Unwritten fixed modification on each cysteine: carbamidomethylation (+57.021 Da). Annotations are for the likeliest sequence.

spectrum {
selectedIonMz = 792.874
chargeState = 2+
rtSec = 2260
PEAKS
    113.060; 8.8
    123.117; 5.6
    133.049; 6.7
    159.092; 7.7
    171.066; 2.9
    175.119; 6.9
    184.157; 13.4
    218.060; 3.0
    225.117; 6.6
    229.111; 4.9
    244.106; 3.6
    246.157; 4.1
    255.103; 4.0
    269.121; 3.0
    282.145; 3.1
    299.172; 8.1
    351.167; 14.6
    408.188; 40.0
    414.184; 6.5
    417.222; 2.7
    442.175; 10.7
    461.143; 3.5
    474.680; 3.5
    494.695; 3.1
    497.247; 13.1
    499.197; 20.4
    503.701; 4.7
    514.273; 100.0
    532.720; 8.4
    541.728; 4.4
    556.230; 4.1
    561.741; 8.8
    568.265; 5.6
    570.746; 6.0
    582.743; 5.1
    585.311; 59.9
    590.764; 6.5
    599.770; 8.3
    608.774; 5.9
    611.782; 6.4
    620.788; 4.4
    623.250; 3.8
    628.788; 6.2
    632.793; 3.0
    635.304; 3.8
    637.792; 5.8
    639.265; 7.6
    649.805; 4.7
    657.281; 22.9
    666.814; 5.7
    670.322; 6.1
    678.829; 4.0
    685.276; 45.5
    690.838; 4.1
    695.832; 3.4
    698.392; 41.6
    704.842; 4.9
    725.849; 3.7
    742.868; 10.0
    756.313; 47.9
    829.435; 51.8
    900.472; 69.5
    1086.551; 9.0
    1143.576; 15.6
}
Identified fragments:
175.119 y1 +R
246.157 y2 +A
417.222 y4 +GN
514.273 y5 +P
585.311 y6 +A
698.392 y7 +L
829.435 y8 +M
900.472 y9 +A
1086.551 y10 +W
1143.576 y11 +G
282.145 b3 +[-17.0265]-QLG
442.175 b4 +C
499.197 b5 +G
685.276 b6 +W
756.313 b7 +A
497.247 y5-NH3
414.184 a4
657.281 a6
218.060 GC internal
244.106 GW internal
159.092 W immonium
ID: [-17.0265]-QLGCGWAMLAPGNAR
Estimated confidence: 0.99
PTMs: cyclisation to pyroglutamate on the N-terminus
Elemental formula: C68H105N21O19S2
Share of listed intensity explained: 66%
Source protein: Scavenger receptor cysteine-rich domain-containing protein DMBT1 (DMBT1, Q9UGM3)
Location: 534-548
Taxon: Homo sapiens
Order not fixed by the main ion series: Q1-G3, G12-N13

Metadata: Sample from Homo sapiens. Recorded for this sample: material: amniotic fluid. enzyme=trypsin. Instrument = Orbitrap Exploris 480.